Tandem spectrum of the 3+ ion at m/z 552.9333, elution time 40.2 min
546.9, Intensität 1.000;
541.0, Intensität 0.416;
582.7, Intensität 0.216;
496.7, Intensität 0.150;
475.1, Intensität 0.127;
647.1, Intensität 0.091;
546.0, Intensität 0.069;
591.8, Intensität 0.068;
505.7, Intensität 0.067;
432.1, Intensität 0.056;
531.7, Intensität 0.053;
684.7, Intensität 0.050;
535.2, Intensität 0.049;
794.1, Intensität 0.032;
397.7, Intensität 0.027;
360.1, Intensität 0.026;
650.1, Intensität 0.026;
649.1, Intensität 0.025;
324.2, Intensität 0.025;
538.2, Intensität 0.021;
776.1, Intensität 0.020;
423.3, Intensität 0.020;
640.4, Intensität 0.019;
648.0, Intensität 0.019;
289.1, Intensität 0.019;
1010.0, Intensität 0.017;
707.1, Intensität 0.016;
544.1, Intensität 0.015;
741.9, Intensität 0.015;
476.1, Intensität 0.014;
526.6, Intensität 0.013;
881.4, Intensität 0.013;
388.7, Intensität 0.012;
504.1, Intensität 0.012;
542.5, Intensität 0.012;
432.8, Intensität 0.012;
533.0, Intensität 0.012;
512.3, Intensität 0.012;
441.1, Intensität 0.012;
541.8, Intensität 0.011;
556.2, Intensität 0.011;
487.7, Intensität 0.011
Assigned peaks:
360.1	y3+ +ANR
475.1	y4+ +D
546.0	y5+ +A
647.1	y6+ +T
324.2	y6++
776.1	y7+ +E
650.1	b3+ +[TMT6plex]-C[Carbamidomethyl]FL
794.1	b5+ +GS
505.7	b7++ +SE
591.8	b9++ +TA
649.1	b10++ +D
684.7	b11++ +A
496.7	b7-H2O++
582.7	b9-H2O++
546.9	precursor-H2O+++
476.1	y4+ isotope
648.0	y6+ isotope
Proposed peptide: [TMT6plex]-C[Carbamidomethyl]FLGSSETADANR [0.99]
Mods: a TMT 6/10/11-plex tag on the N-terminus and carbamidomethylation on C1; Chemical formula: C65[13C]4H110N19[15N]O25S; Calculated monoisotopic mass: 1655.7776 Da; Precursor mass error: +0.3 ppm; Share of listed intensity explained: 70%; Bonds covered: 8 of 12; Neutral mass: 1655.778 Da; Stretches of unproven order: C1-L3, G4-S5, N12-R13

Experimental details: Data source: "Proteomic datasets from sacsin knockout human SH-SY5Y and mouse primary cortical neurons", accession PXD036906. Source organism: Mus musculus. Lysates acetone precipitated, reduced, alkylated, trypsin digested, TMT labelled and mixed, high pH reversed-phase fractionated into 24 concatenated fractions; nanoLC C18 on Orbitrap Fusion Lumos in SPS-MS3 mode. The digest was prepared with trypsin. Peptide fragmentation: CID. Expect fragment mass errors of up to 0.5 m/z.